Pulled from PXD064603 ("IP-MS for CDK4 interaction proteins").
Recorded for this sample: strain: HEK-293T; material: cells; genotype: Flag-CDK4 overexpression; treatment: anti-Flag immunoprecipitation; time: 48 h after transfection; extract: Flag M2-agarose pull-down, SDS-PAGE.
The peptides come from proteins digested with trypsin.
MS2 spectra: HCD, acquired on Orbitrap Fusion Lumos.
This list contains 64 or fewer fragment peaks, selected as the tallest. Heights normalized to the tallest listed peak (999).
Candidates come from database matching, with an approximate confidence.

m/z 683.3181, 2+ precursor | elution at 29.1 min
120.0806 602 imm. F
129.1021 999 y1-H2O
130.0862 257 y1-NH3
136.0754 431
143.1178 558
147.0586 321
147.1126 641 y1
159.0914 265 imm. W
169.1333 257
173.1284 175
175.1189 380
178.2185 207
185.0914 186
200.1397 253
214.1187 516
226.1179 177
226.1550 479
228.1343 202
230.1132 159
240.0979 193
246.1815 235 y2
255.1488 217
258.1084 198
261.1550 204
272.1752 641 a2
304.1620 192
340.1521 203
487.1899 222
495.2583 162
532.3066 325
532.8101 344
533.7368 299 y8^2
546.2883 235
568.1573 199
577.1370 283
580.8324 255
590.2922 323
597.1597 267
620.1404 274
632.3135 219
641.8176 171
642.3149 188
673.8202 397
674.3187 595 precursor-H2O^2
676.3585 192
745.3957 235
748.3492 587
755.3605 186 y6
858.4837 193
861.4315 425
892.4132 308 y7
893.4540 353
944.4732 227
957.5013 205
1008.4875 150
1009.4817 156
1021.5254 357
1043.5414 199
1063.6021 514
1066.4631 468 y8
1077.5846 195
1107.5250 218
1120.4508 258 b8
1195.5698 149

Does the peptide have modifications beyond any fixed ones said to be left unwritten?
Yes, the peptide bears propionamide on C3 and carbamidomethylation on C5.

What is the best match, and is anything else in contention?
1. WIC[Propionamide]HC[Carbamidomethyl]FMAVK [probable]

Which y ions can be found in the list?
y1, y2, y6, y7 and y8.

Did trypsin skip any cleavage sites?
No missed sites.

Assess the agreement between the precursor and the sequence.
Compared with the calculated m/z (683.3169), the error amounts to +1.8 ppm.